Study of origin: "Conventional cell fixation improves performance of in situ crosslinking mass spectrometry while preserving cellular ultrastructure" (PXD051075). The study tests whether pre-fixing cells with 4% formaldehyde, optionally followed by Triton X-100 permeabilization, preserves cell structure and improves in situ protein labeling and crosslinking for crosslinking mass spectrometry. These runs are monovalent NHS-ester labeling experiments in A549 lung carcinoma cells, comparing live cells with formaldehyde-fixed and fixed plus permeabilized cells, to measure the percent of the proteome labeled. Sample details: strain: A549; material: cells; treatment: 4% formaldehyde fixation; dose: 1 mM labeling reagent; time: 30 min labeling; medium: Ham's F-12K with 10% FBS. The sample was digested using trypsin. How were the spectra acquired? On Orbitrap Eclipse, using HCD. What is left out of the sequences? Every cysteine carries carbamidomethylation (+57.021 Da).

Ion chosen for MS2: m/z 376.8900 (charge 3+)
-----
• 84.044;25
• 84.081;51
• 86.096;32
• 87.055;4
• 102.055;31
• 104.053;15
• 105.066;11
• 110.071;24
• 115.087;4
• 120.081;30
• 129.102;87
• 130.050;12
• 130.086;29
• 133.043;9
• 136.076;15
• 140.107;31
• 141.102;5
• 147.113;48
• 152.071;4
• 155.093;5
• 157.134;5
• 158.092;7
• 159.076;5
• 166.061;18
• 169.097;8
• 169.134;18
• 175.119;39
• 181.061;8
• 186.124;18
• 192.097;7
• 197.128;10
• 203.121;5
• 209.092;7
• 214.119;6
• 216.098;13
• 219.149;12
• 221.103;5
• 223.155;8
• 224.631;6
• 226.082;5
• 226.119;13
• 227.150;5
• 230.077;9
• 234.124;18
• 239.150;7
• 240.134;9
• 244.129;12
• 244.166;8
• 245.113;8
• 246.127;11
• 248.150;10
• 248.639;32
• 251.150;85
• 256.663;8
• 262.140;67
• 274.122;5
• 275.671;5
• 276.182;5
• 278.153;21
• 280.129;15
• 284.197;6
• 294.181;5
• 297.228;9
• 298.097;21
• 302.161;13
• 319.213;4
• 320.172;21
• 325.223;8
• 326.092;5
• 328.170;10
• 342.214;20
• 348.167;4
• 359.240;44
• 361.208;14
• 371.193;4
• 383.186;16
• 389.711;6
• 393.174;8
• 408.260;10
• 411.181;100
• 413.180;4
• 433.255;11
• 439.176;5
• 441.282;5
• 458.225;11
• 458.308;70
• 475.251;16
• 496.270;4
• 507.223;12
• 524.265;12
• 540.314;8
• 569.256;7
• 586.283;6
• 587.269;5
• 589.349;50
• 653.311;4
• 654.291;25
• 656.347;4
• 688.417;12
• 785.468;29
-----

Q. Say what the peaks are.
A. 84.044 [Imm-Q-NH3], 84.081 [Imm-K-NH3], 104.053 [Imm-M], 158.092 [y1-NH3], 175.119 [y1], 216.098 [b2], 342.214 [y2-NH3], 359.240 [y2], 441.282 [y3-NH3], 458.308 [y3], 540.314 [b5], 589.349 [y4], 688.417 [y5], 785.468 [y6]

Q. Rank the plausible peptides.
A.
* SQKPVMVK[Propionyl]R (prob. 0.90)